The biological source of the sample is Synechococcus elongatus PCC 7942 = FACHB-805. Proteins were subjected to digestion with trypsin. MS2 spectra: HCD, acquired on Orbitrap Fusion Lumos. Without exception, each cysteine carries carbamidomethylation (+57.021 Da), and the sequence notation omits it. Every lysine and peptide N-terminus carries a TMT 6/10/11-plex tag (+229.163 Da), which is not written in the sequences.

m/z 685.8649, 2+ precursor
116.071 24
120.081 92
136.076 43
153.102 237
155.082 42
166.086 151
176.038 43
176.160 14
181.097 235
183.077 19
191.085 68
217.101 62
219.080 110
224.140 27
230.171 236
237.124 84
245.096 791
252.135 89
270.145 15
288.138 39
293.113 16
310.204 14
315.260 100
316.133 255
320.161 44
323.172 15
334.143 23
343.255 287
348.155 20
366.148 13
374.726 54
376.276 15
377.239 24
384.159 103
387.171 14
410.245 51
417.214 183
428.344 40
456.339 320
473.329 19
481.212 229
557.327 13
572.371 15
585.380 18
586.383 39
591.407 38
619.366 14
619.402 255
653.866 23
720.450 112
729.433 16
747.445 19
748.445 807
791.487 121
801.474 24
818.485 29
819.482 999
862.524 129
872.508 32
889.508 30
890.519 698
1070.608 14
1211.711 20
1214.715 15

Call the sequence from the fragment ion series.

The precursor has m/z 685.8649 and charge 2+, which gives a neutral mass of 1369.715 Da.

y-ion ladder, read starting at the C-terminus, from H2O plus a proton (19.018):
y1 166.086: +147.068 = F
y2 237.124: +71.038 = A
y3 384.159: +147.035 = M(+15.99)
y4 481.212: +97.053 = P
Remainder from the last y ion to MH+: 889.51 = an unread stretch

b ions: N-terminus first, starting mass one proton (1.007):
b1 343.255: +342.248 = L/I with the terminal +229.16
b2 456.339: +113.084 = L/I
b3 619.402: +163.063 = Y
b4 748.445: +129.043 = E
b5 819.482: +71.037 = A
b6 890.519: +71.037 = A

Match: LLYEAAPM(+15.99)AF, calculated mass 1369.715 Da. Note that the steps do not separate L from I.

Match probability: 98%
Explained peaks: {"immonium F": 120.08, "immonium Y": 136.08, "y1": 166.09, "M(+15.99)A-CO internal": 191.09, "PM(+15.99)-CO internal": 217.10, "M(+15.99)A internal": 219.08, "intact tag": 230.17, "y2": 237.12, "PM(+15.99) internal": 245.10, "YE internal": 293.11, "a1": 315.26, "APM(+15.99) internal": 316.13, "y3-CH4SO": 320.16, "b1": 343.26, "y3-H2O": 366.15, "y3": 384.16, "AAPM(+15.99) internal": 387.17, "y4-CH4SO": 417.21, "a2": 428.34, "b2": 456.34, "y4": 481.21, "a3": 591.41, "b3": 619.40, "precursor-CH4SO²⁺": 653.87, "a4": 720.45, "b4": 748.45, "a5": 791.49, "b5-H2O": 801.47, "b5": 819.48, "a6": 862.52, "b6-H2O": 872.51, "b6": 890.52, "b8-CH4SO": 1070.61}